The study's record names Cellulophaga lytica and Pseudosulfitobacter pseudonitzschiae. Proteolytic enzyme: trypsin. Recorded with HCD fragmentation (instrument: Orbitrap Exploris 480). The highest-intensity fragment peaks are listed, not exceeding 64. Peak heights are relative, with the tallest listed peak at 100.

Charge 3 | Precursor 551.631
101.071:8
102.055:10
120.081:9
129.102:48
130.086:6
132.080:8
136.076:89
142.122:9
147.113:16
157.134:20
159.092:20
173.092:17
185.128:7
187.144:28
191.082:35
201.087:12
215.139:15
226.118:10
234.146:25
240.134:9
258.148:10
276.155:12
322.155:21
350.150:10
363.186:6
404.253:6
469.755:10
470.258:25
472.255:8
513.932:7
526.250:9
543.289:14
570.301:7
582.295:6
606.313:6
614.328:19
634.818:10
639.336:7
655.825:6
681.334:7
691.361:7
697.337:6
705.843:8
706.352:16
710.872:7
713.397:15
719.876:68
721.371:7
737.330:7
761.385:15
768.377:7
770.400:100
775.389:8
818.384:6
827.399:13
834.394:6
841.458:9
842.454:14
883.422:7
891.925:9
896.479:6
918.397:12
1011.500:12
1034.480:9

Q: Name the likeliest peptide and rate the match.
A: ITGLEKDKELYESK (prob. 99%)

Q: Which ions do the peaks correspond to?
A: {"y1+": 147.113, "y2+": 234.146, "y3+": 363.186, "y4+": 526.250, "y5+": 639.336, "y6+": 768.377, "y7+": 896.479, "y8+": 1011.500, "y9++": 570.301, "y10++": 634.818, "y11++": 691.361, "y12++": 719.876, "y13++": 770.400, "y13+++": 513.932, "b2+": 215.139, "y1-H2O+": 129.102, "y1-NH3+": 130.086, "y3-H2O++": 173.092, "y12-H2O++": 710.872, "y13-H2O++": 761.385, "a2+": 187.144, "internal-EK-H2O": 240.134, "internal-EK": 258.148, "imm. E": 102.055, "imm. Y": 136.076}
Apparently also in the isolation window: YWAENQTFKAENNSDKEK, charge 4, m/z 551.26; its peaks: y2+ 276.155, b2+ 350.150, y3+ 404.253, y5+ 606.313, y7+ 834.394, y9+ 1034.480